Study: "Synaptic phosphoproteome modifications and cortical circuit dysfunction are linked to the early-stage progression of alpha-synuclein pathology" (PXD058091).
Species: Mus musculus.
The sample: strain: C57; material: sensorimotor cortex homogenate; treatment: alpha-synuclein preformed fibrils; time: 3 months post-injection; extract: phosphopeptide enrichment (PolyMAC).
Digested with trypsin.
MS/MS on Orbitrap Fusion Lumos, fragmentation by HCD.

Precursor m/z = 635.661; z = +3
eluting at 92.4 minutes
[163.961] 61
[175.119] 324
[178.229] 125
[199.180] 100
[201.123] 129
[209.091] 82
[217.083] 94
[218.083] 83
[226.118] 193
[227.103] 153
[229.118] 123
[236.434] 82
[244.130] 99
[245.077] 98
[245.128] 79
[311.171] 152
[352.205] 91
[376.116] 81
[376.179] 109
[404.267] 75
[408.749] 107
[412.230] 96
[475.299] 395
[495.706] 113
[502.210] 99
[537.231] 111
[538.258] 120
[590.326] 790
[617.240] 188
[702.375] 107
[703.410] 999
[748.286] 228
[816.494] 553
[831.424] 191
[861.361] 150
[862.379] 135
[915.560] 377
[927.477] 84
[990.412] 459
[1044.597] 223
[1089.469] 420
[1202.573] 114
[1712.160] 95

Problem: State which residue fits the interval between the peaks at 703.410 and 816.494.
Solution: The gap comes to 113.084. The residue that fits is leucine or isoleucine (L/I), residue mass 113.084.

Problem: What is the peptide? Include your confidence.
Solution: {"DKEEDMLEVLLDATKR": "confident, 99%"}

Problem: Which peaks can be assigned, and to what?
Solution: 175.12 (y1 +R) | 404.27 (y3 +TK) | 475.30 (y4 +A) | 590.33 (y5 +D) | 703.41 (y6 +L) | 352.21 (y6 2+) | 816.49 (y7 +L) | 408.75 (y7 2+) | 915.56 (y8 +V) | 1044.60 (y9 +E) | 702.38 (y12 2+ +DML) | 831.42 (y14 2+ +EE) | 244.13 (b2 +DK) | 502.21 (b4 +EE) | 617.24 (b5 +D) | 748.29 (b6 +M) | 861.36 (b7 +L) | 990.41 (b8 +E) | 495.71 (b8 2+) | 1089.47 (b9 +V) | 1202.57 (b10 +L) | 226.12 (b2-H2O) | 227.10 (b2-NH3) | 201.12 (int. EV-CO) | 217.08 (int. ED-CO) | 229.12 (int. EV) | 245.08 (int. ED) | 376.12 (int. EDM)

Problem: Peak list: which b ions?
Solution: b2, b4, b5, b6, b7, b8, b9 and b10.

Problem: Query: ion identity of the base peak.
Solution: The ion y6 gives the peak at m/z 703.410; it corresponds to the last 6 residues (LDATKR), charge 1+.

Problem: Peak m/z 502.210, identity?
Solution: mz=502.210; ion=b4; description=the first 4 residues (DKEE), charge 1+